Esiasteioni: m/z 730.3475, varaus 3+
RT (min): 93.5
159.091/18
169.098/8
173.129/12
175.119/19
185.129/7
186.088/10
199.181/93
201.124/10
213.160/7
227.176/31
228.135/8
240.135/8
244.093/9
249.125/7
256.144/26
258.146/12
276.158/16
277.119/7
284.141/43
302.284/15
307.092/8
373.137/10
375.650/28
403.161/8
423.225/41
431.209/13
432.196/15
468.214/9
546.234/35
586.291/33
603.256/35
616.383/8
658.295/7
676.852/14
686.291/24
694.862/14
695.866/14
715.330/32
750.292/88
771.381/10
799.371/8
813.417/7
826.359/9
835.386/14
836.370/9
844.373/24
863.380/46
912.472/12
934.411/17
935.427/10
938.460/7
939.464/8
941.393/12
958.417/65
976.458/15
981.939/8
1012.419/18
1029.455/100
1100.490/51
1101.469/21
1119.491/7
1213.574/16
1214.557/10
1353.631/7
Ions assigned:
276.158 y2
423.225 y3
586.291 y4
715.330 y5
844.373 y6
958.417 y7
1029.455 y8
1100.490 y9
1213.574 y10
981.939 y16++
227.176 b2
976.458 b8
258.146 y2-H2O
826.359 y6-H2O
941.393 y7-NH3
1012.419 y8-NH3
1353.631 y12-CH4SO
199.181 a2
185.129 internal LA
186.088 internal AN
244.093 internal NE
249.125 internal FE-CO
256.144 internal PW-CO
277.119 internal FE
284.141 internal PW
373.137 internal NEE
431.209 internal PWF
546.234 internal PWFD
603.256 internal PWFDG
750.292 internal PWFDGM[Oxidation]
159.091 Imm-W
Sequence: LLPWFDGM[Oxidation]LAANEEYFEK
Conf.: confident, 99%
Monoisotopic mass: 2188.0187 Da
Error: +0.9 ppm
Intensity explained: 68%
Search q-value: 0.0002
Protein's organism: Ectocarpus siliculosus
Neutral mass: 2188.021 Da

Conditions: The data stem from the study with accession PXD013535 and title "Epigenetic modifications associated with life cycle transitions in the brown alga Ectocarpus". The biological source of the sample is Ectocarpus siliculosus. Recorded for this sample: strain: Ec32; material: histones from isolated nuclei; extract: acid-extracted histones, SDS-PAGE gel band, protease digest. Proteolysis: trypsin. How were the spectra acquired? On Q Exactive HF-X, using HCD.